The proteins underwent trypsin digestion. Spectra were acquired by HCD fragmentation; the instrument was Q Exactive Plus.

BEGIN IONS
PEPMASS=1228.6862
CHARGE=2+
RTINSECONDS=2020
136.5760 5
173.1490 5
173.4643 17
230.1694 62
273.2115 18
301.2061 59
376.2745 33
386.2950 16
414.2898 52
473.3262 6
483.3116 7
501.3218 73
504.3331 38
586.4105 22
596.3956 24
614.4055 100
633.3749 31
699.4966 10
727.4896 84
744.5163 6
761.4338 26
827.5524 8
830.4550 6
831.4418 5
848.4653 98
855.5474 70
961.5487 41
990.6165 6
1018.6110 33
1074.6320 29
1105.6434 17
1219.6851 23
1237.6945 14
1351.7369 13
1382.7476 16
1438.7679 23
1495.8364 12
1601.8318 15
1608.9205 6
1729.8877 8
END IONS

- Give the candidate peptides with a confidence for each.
  [+229.1629]-AISLIQYSNYLISQEQK[+229.1629] (confidence 99%)

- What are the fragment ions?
  intact tag: 230.1694
a1: 273.2115
b1: 301.2061
y1: 376.2745
a2: 386.2950
b2: 414.2898
a3: 473.3262
b3-18: 483.3116
b3: 501.3218
y2: 504.3331
a4: 586.4105
b4-18: 596.3956
b4: 614.4055
y3: 633.3749
a5: 699.4966
b5: 727.4896
y4: 761.4338
a6: 827.5524
y5-18: 830.4550
y5-17: 831.4418
y5: 848.4653
b6: 855.5474
y6: 961.5487
a7: 990.6165
b7: 1018.6110
y7: 1074.6320
b8: 1105.6434
b9: 1219.6851
y8: 1237.6945
y9: 1351.7369
b10: 1382.7476
y10: 1438.7679
b11: 1495.8364
y11: 1601.8318
b12: 1608.9205
y12: 1729.8877

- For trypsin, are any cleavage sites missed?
  No.

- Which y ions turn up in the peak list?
  y1, y2, y3, y4, y5, y6, y7, y8, y9, y10, y11 and y12.

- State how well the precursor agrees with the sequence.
  From the calculated m/z, 1228.6937, an error of -6.1 ppm follows.

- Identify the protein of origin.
  Glucoamylase (CTHT_0020730, G0S3E5, Chaetomium thermophilum), residues 190 to 206.